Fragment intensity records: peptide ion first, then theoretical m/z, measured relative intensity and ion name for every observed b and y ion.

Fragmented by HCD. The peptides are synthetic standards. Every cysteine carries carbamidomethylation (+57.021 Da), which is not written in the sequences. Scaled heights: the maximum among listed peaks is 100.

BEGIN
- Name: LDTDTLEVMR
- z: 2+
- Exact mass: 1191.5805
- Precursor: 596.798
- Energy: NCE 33
(175.119 24) y1
(229.118 96) b2
(306.159 17) y2
(330.166 10) b3
(374.705 1) y6 2+
(405.228 34) y3
(445.193 6) b4
(534.270 68) y4
(546.241 5) b5
(647.354 60) y5
(659.325 3) b6
(748.402 88) y6
(788.367 1) b7
(863.429 57) y7
(964.477 100) y8
(1079.504 64) y9
END

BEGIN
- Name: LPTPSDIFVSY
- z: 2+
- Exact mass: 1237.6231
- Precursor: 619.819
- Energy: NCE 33
(182.081 94) y1
(211.144 4) b2
(269.113 100) y2
(312.192 3) b3
(611.304 22) b6
(724.388 33) b7
(871.456 47) b8
(970.524 18) b9
(1057.556 3) b10
END

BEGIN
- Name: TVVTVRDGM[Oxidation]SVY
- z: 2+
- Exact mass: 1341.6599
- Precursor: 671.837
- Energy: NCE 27
(182.081 22) y1
(201.123 100) b2
(281.150 7) y2
(300.192 18) b3
(401.239 6) b4
(488.250 7) b9 2+
(531.766 8) b10 2+
(656.409 8) b6
(771.436 3) b7
(828.457 3) b8
(843.367 14) y7
(942.435 12) y8
(975.493 13) b9
(1043.483 45) y9
(1062.525 27) b10
(1142.551 66) y10
(1161.593 13) b11
END

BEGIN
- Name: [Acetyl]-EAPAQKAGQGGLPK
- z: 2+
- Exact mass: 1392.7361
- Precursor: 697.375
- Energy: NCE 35
(147.113 13) y1
(243.098 8) b2
(244.166 100) y2
(340.150 10) b3
(357.250 3) y3
(411.187 4) b4
(414.271 2) y4
(471.293 7) y5
(492.285 2) y10 2+
(527.804 5) y11 2+
(539.246 1) b5
(576.330 40) y12 2+
(599.351 2) y6
(611.849 17) y13 2+
(656.373 16) y7
(727.410 27) y8
(738.378 5) b7
(795.400 8) b8
(855.505 21) y9
(983.563 7) y10
(1054.600 10) y11
(1150.585 2) b12
(1151.653 12) y12
(1222.690 1) y13
END

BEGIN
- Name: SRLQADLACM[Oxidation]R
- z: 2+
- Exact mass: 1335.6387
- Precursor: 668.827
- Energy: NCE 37
(175.119 30) y1
(244.140 20) b2
(336.177 3) b6 2+
(357.224 7) b3
(485.283 7) b4
(553.222 3) y4
(556.320 10) b5
(666.306 10) y5
(671.347 100) b6
(781.333 3) y6
(784.431 23) b7
(852.370 7) y7
(855.468 33) b8
(1015.499 17) b9
(1093.513 3) y9
END

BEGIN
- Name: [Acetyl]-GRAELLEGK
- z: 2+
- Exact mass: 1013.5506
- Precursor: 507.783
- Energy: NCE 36
(147.113 27) y1
(204.134 100) y2
(256.140 7) b2
(327.178 4) b3
(333.177 16) y3
(446.261 7) y4
(456.220 40) b4
(559.345 3) y5
(569.304 71) b5
(682.388 63) b6
(688.388 2) y6
(759.425 4) y7
(811.431 72) b7
(868.452 21) b8
END

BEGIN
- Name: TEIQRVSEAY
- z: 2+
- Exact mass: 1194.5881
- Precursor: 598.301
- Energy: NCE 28
(182.081 86) y1
(231.098 100) b2
(253.118 56) y2
(314.674 1) b5 2+
(344.182 11) b3
(364.208 3) b6 2+
(382.161 4) y3
(407.725 7) b7 2+
(469.193 5) y4
(472.240 27) b4
(483.256 9) y8 2+
(507.764 16) b9 2+
(568.261 2) y5
(628.341 18) b5
(724.362 23) y6
(727.410 26) b6
(814.442 23) b7
(852.421 48) y7
(943.484 76) b8
(965.505 87) y8
(1014.521 66) b9
(1094.548 4) y9
END

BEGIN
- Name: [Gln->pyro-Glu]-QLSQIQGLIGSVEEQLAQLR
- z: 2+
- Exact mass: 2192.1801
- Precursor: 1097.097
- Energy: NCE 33
(175.119 14) y1
(225.123 5) b2
(288.203 13) y2
(312.155 9) b3
(416.262 15) y3
(440.214 57) b4
(487.299 18) y4
(553.298 41) b5
(600.383 8) y5
(681.357 7) b6
(728.441 11) y6
(738.378 75) b7
(851.462 9) b8
(857.484 13) y7
(964.546 2) b9
(986.527 21) y8
(1085.595 12) y9
(1172.627 16) y10
(1229.648 100) y11
(1342.733 45) y12
(1455.817 9) y13
(1512.838 38) y14
(1640.897 15) y15
(1753.981 2) y16
END

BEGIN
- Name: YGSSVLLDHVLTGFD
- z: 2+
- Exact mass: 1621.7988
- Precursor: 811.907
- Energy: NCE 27
(134.045 18) y1
(221.092 31) b2
(281.113 100) y2
(308.124 15) b3
(338.135 19) y3
(439.182 52) y4
(494.225 13) b5
(552.266 13) y5
(607.309 15) b6
(614.832 27) y11 2+
(643.343 14) b12 2+
(671.854 30) b13 2+
(745.388 19) b14 2+
(903.421 30) y8
(972.479 34) b9
(1016.505 41) y9
(1071.547 48) b10
(1129.589 92) y10
(1184.631 80) b11
(1228.657 43) y11
(1285.679 37) b12
(1342.700 44) b13
END

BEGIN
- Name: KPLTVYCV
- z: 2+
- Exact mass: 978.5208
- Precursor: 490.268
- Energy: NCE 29
(118.086 31) y1
(226.155 5) b2
(278.117 61) y2
(339.239 9) b3
(351.713 7) b6 2+
(431.728 6) b7 2+
(440.287 9) b4
(441.180 11) y3
(539.355 54) b5
(702.419 100) b6
(862.449 43) b7
END

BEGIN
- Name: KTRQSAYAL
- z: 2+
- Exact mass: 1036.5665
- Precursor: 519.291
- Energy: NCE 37
(132.102 85) y1
(203.139 63) y2
(301.174 7) b5 2+
(336.693 49) b6 2+
(386.251 12) b3
(418.225 24) b7 2+
(453.743 10) b8 2+
(601.342 20) b5
(672.379 100) b6
(835.442 86) b7
(906.479 27) b8
(909.479 22) y8
END